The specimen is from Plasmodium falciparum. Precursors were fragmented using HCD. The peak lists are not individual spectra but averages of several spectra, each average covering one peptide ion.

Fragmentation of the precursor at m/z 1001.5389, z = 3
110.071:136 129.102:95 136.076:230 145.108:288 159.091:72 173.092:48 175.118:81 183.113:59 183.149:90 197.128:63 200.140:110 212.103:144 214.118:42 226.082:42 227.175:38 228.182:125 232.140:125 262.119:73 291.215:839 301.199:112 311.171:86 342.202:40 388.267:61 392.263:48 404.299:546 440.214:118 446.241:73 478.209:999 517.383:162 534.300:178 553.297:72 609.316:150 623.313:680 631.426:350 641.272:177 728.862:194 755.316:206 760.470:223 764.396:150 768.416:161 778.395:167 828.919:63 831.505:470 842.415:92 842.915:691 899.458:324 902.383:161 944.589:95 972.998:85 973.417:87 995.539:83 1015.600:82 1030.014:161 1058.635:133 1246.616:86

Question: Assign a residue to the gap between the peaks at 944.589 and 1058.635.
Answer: Observed difference: 114.046. Matching residue: asparagine (N). Residue mass: 114.043.

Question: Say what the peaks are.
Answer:
  291.215 y1 +K(+144.10)
  404.299 y2 +L
  517.383 y3 +L
  631.426 y4 +N
  760.470 y5 +E
  831.505 y6 +A
  944.589 y7 +I
  1058.635 y8 +N
  1015.600 y15 2+
  232.140 b1 +(+144.10)-S
  478.209 b3 +MD
  641.272 b4 +Y
  755.316 b5 +N
  902.383 b6 +F
  973.417 b7 +A
  623.313 b8 2+ +K(+144.10)
  728.862 b10 2+ +PN
  778.395 b11 2+ +V
  842.915 b12 2+ +E
  899.458 b13 2+ +I
  972.998 b14 2+ +F
  1030.014 b15 2+ +N
  995.539 precursor-H2O 3+
  212.103 int. PN
  214.118 int. NV
  227.175 int. LL
  262.119 int. NF
  311.171 int. PNV
  342.202 int. VEI
  440.214 int. PNVE
  446.241 int. FNIA
  553.297 int. PNVEI
  136.076 immonium Y
  145.108 cleaved tag

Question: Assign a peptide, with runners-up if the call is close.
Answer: (+144.10)-SMDYNFAK(+144.10)PNVEIFNIAENLLK(+144.10)
Estimated confidence: firm, 99%

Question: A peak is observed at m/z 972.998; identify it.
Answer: Peak m/z 972.998 -> b14 2+: the first 14 residues (SMDYNFAKPNVEIF), charge 2+.

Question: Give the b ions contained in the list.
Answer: b1, b3, b4, b5, b6, b7, b8, b10, b11, b12, b13, b14 and b15.